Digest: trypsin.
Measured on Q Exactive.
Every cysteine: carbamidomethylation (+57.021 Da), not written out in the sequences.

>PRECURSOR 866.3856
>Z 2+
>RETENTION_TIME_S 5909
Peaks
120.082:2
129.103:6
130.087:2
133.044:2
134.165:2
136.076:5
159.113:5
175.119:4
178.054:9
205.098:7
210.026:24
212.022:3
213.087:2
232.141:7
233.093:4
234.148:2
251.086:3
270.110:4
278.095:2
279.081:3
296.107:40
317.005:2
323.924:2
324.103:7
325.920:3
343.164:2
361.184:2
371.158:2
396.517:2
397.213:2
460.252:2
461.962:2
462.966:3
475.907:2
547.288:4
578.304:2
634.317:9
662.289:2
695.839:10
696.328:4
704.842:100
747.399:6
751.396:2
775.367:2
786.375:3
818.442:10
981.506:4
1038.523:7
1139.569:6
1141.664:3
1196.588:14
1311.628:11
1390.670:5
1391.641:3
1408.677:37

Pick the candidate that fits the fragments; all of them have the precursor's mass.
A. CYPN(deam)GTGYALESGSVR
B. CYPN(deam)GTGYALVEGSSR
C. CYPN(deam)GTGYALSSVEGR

C
Count of matched b and y ions: 13 for A, 13 for B and 17 for C.

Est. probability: 0.99
Peak assignments: a1 = 133.044, imm(Y) = 136.076, y1 = 175.119, internal PN(deam) = 213.087, y2 = 232.141, internal PN(deam)G = 270.110, a2 = 296.107, b2 = 324.103, y3 = 361.184, internal PN(deam)GT = 371.158, y4 = 460.252, y5 = 547.288, y6 = 634.317, y14-H2O++ = 695.839, y14-NH3++ = 696.328, y14++ = 704.842, y7 = 747.399, y15++ = 786.375, y8 = 818.442, y9 = 981.506, y10 = 1038.523, y11 = 1139.569, y12 = 1196.588, y13 = 1311.628, y14-H2O = 1390.670, y14-NH3 = 1391.641, y14 = 1408.677